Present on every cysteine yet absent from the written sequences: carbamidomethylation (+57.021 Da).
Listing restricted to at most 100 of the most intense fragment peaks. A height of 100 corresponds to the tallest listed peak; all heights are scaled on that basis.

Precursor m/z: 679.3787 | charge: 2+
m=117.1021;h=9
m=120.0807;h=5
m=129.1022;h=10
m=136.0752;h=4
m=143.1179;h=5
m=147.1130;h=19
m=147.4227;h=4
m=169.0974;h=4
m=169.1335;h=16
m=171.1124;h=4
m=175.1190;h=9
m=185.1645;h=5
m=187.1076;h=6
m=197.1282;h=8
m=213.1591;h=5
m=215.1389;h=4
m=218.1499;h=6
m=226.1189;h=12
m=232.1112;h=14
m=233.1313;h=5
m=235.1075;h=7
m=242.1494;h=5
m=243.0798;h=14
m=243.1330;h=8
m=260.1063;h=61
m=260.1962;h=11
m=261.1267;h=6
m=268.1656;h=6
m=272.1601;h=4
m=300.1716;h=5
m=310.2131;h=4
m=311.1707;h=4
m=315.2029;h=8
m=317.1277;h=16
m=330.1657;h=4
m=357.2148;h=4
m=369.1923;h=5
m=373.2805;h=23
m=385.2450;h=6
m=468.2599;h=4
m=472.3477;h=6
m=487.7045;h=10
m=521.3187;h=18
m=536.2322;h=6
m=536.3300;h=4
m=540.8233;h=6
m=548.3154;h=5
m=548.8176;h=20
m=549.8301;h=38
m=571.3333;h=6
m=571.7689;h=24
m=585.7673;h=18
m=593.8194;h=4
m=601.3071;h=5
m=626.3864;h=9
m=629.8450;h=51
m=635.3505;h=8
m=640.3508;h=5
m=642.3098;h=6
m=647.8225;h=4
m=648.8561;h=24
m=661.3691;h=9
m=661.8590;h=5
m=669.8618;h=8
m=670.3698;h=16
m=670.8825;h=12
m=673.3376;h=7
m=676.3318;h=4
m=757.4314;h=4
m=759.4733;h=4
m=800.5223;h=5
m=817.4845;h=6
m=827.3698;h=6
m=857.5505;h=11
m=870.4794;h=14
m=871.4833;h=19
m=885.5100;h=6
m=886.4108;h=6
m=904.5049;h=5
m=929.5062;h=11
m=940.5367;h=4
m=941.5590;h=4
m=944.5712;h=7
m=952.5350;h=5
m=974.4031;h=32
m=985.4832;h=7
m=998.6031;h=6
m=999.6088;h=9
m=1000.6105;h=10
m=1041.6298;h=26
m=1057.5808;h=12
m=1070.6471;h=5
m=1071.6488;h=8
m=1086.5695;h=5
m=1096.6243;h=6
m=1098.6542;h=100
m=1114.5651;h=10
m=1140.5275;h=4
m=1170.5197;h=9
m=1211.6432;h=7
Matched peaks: {"147.1130": "y1+ +K", "260.1962": "y2+ +L", "373.2805": "y3+ +L", "472.3477": "y4+ +V", "800.5223": "y7+ +SQL", "857.5505": "y8+ +G", "944.5712": "y9+ +S", "1041.6298": "y10+ +P", "521.3187": "y10++", "1098.6542": "y11+ +G", "549.8301": "y11++", "629.8450": "y12++ +C", "260.1063": "b2+ +VC", "317.1277": "b3+ +G", "886.4108": "b9+", "985.4832": "b10+ +V", "1211.6432": "b12+ +LL", "129.1022": "y1-H2O+", "540.8233": "y11-H2O++", "232.1112": "a2+", "670.3698": "parent-H2O++", "185.1645": "int(LV-CO)", "213.1591": "int(LV)", "242.1494": "int(QL)"}
Assignment: VCGPSGSQLVLLK
Chance of being right: 99%
Other candidates: none found
Mods: only the fixed ones | Molecular formula: C59H104N16O18S | Calculated monoisotopic mass: 1356.7435 Da | Precursor mass error: -0.5 ppm | Bond coverage: 10 of 12 | Precursor neutral mass: 1356.743 Da | Residues the ladder does not order: S7-L9

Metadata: The peptide ions were fragmented by HCD. Sample: chemically synthesised peptides.